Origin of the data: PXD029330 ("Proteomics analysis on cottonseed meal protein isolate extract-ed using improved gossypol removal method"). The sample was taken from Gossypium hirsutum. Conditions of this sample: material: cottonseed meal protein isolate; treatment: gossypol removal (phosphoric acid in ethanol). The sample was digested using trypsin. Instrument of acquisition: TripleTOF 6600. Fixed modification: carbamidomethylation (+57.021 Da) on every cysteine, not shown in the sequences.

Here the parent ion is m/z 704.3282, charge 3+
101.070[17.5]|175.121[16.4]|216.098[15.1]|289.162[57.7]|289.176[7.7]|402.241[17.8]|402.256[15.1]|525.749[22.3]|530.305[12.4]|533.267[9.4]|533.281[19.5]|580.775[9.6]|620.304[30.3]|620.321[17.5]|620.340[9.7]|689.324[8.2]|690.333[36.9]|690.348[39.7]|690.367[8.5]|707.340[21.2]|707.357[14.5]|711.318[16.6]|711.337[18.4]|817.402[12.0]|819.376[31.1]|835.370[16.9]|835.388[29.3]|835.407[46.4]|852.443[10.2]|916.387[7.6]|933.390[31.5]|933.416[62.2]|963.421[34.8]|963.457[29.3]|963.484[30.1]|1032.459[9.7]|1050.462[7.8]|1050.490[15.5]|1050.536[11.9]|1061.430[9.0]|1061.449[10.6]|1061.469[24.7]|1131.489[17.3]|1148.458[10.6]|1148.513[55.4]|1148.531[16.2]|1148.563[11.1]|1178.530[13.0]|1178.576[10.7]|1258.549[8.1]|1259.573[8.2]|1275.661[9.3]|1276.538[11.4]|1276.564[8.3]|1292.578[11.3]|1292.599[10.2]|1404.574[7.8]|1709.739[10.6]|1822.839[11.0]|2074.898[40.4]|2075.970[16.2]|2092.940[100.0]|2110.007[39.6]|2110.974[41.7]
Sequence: RQTFSSQQSQNECQINR
Est. probability: 99%
Mods: only the fixed ones
Calculated monoisotopic mass: 2109.9610 Da
Share of listed intensity explained: 52%
Cleavages seen: 13 of 16
Source protein: Legumin A (LEGA, P09802)
Species: Gossypium hirsutum
Fragment ions: 175.121: y1 +R; 289.162: y2 +N; 402.241: y3 +I; 530.305: y4 +Q; 690.333: y5 +C; 819.376: y6 +E; 933.416: y7 +N; 1061.469: y8 +Q; 1148.513: y9 +S; 1276.564: y10 +Q; 533.281: b4; 620.321: b5 +S; 707.340: b6 +S; 835.407: b7 +Q; 963.457: b8 +Q; 1050.490: b9 +S; 525.749: b9^2+; 1178.576: b10 +Q; 1292.599: b11 +N; 711.318: b12^2+ +E; 1709.739: b14 +CQ; 1822.839: b15 +I; 916.387: y7-NH3; 1131.489: y9-NH3; 1258.549: y10-H2O; 689.324: b6-H2O; 817.402: b7-H2O; 580.775: b10-H2O^2+; 2110.974: parent; 216.098: int(SQ); 101.070: immonium Q